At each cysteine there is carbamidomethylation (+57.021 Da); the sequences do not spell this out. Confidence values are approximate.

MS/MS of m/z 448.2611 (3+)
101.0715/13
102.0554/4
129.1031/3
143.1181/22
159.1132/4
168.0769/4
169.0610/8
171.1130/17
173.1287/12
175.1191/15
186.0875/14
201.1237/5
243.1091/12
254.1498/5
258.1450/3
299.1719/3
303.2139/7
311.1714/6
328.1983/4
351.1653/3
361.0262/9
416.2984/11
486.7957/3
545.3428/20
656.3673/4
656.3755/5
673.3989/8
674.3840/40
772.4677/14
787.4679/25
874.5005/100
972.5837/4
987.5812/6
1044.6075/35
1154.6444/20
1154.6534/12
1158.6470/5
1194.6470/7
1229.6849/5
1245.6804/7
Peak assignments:
175.1191  y1 +R
303.2139  y2 +K
416.2984  y3 +I
545.3428  y4 +E
674.3840  y5 +E
787.4679  y6 +L
874.5005  y7 +S
987.5812  y8 +I
1044.6075  y9 +G
1229.6849  y11 +GQ
171.1130  b2 +LG
299.1719  b3 +Q
656.3755  y5-18
1154.6534  y10-18
143.1181  a2
173.1287  int(IS-28)
186.0875  int(GQ)
201.1237  int(IS)
243.1091  int(GQG)
258.1450  int(GIS)
101.0715  imm. Q
102.0554  imm. E
Match: LGQGISLEEIKR
Estimated probability: 99%
Modifications: none | Elemental formula: C58H103N17O19 | Calculated monoisotopic mass: 1341.7616 Da | Bonds covered: 11 of 11 | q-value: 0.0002 | From protein: Glycerol-3-phosphate dehydrogenase [NAD(+)], glycosomal (GPD, P90593) | Measured neutral mass: 1341.761 Da | Residues the ladder does not order: none

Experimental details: Taxonomy: Trypanosoma brucei. Sample conditions: material: cells; time: bloodstream form. Enzyme: trypsin. Data were collected on Q Exactive. Fragments with a clear isotope pattern were recalculated as singly charged ions.